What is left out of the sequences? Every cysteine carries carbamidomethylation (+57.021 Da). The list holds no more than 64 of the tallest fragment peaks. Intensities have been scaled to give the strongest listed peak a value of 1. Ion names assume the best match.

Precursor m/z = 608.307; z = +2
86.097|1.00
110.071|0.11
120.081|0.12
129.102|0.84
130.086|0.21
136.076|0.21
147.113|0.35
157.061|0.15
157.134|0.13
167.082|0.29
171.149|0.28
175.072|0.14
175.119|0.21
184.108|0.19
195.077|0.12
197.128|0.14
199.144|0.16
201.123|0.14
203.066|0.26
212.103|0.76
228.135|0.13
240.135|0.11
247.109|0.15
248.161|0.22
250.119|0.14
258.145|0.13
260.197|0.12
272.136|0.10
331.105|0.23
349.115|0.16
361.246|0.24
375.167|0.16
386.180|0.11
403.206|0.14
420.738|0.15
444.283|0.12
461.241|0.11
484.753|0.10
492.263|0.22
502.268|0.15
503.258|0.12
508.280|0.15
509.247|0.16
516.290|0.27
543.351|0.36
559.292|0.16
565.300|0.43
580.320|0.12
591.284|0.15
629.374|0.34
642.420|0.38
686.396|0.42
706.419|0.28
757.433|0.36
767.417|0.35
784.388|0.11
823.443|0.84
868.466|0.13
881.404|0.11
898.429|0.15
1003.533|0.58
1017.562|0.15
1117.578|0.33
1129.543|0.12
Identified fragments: none made
Best hit: unidentified
Measured neutral mass: 1214.599 Da

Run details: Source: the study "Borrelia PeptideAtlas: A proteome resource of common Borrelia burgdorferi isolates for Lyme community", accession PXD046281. Source organism: Borreliella burgdorferi. Sample conditions: run type: fraction series; strain: B31-5A4; extract: total proteome, high pH reversed-phase fractionation; fraction: fraction 12.